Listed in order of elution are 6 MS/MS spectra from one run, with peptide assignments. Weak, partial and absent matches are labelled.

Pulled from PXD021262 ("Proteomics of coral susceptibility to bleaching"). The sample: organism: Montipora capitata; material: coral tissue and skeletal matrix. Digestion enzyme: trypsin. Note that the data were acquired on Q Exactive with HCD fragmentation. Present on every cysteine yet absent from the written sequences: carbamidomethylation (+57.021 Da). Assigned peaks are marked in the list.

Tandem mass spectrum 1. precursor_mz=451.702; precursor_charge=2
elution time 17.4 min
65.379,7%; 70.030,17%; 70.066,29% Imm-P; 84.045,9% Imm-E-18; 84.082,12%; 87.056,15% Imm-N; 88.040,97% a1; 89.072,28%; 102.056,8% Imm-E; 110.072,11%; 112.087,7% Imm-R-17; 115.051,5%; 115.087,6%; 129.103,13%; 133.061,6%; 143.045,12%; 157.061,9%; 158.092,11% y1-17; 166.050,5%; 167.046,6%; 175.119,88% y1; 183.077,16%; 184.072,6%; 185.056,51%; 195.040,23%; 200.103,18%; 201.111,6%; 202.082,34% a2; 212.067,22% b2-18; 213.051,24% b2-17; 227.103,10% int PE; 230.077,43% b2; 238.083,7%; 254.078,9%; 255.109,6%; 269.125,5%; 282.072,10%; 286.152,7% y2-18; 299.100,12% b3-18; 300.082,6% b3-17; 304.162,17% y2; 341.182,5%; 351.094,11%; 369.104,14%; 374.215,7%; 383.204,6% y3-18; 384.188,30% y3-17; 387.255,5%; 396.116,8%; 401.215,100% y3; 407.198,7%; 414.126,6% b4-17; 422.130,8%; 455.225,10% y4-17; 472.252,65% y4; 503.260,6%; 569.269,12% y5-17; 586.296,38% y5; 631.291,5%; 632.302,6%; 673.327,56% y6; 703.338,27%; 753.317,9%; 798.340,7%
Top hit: DNSNAPER
Match probability: 98%

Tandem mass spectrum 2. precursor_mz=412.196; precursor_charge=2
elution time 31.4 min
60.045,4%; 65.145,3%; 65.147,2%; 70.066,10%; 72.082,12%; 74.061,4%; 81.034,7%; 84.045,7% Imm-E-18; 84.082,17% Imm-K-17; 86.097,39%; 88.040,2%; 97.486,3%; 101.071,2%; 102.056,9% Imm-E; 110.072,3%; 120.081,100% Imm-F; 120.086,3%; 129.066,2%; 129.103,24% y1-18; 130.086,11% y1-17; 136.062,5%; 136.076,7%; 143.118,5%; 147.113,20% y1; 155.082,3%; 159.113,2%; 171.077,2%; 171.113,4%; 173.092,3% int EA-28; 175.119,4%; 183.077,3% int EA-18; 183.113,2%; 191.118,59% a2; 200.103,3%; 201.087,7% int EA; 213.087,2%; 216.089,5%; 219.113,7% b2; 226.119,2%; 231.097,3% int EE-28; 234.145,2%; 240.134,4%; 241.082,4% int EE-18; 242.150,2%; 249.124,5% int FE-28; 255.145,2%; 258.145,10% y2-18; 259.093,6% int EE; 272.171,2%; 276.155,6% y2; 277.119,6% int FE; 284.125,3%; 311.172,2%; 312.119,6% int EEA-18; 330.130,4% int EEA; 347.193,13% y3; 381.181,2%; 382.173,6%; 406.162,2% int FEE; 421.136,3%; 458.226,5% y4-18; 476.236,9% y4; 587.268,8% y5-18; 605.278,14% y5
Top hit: AFEEAEK
Match probability: 85%
Also possible: another sequence or form (prob. 15%)

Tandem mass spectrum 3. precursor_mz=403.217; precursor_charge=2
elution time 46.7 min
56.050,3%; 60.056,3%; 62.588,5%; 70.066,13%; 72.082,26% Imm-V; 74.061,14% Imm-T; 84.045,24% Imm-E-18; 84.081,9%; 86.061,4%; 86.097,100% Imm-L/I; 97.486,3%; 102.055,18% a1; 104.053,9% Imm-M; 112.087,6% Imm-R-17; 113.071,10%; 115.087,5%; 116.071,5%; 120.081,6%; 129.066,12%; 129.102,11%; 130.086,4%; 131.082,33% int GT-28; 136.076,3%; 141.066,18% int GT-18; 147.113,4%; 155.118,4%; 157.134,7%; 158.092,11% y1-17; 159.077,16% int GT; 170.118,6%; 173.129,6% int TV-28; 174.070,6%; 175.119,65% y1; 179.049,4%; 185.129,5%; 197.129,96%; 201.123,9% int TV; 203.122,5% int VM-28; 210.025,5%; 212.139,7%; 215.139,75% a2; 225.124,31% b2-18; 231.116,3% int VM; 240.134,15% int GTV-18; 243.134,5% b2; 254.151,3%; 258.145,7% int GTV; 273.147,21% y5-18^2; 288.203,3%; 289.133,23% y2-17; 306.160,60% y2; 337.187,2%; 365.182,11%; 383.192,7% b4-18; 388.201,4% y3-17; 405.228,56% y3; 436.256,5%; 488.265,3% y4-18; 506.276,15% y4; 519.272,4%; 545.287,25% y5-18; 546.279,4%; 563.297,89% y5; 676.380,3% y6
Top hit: ELGTVMR
Match probability: 45%
Also possible: EIGTVMR (prob. 45%)
Leucine and isoleucine cannot be told apart here.

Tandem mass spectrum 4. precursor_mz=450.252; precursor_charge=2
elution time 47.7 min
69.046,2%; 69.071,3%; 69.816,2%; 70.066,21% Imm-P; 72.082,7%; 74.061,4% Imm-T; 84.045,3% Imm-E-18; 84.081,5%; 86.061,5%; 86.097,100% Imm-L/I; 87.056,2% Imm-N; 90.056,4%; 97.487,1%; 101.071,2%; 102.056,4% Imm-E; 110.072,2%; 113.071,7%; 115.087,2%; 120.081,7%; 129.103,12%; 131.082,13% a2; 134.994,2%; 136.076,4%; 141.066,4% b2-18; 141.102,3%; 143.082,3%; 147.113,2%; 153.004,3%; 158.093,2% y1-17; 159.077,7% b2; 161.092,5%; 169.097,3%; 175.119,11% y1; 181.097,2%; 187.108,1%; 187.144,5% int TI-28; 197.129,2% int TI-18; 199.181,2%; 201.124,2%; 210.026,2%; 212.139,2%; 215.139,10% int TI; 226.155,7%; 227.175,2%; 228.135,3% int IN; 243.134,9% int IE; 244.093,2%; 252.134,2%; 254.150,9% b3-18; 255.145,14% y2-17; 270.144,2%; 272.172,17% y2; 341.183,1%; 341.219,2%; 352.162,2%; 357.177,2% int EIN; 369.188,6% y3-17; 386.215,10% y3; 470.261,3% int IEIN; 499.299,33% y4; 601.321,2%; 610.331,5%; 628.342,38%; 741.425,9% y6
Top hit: GTIEINPR
Match probability: 85%
Also possible: another sequence or form (prob. 15%)

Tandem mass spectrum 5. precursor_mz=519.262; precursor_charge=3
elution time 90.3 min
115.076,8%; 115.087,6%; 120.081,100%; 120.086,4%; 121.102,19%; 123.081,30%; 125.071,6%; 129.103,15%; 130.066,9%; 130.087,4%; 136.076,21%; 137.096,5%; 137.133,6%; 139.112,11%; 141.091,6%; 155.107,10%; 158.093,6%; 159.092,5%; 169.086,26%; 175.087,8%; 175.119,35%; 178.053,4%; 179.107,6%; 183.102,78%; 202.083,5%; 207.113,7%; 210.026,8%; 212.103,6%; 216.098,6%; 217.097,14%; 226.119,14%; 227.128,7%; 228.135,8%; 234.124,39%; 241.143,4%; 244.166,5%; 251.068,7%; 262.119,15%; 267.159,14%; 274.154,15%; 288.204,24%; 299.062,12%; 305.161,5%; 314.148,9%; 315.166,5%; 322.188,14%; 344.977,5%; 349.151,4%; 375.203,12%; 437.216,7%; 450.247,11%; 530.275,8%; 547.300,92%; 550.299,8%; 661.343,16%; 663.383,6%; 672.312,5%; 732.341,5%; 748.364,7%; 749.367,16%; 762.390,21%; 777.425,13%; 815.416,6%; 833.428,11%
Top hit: unassigned

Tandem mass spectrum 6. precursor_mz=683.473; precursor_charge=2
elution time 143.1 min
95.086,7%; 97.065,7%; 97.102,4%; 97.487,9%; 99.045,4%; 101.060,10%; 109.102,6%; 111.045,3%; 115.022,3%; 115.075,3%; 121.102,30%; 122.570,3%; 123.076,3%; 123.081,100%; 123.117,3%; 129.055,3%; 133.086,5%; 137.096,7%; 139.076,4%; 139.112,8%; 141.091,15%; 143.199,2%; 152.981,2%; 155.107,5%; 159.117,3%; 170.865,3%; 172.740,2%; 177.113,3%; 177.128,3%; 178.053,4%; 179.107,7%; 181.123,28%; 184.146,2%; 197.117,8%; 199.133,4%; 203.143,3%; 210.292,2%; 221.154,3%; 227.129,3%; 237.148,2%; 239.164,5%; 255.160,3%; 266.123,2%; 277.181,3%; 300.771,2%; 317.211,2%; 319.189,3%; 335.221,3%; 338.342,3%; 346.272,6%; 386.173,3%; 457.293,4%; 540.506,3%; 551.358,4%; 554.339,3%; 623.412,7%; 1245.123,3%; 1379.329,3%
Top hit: unidentified